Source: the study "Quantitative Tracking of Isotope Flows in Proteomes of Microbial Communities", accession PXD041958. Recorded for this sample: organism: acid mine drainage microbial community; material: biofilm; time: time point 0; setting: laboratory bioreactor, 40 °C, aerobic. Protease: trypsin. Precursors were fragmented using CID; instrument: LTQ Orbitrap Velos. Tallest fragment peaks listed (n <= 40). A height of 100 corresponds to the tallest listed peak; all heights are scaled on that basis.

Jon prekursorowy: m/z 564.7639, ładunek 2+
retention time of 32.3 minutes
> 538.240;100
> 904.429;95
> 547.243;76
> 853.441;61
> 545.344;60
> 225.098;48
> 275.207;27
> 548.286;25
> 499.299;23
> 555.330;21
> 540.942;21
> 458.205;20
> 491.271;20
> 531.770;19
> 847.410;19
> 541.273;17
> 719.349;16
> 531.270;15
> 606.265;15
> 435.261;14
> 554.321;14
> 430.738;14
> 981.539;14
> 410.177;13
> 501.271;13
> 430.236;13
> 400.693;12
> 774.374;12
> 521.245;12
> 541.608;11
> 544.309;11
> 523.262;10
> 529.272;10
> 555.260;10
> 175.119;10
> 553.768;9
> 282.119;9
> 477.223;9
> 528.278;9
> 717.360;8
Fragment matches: 175.119 y1 | 225.098 b2 | 282.119 b3 | 410.177 b5 | 477.223 y4 | 521.245 y10^2 | 523.262 b6 | 606.265 y5 | 719.349 y6 | 847.410 y8 | 904.429 y9
Sequence: SHGGAIEQCAR (99%)
PTMs: none; Bonds covered: 7 of 10; Order not fixed by the main ion series: G4-A5, Q8-A10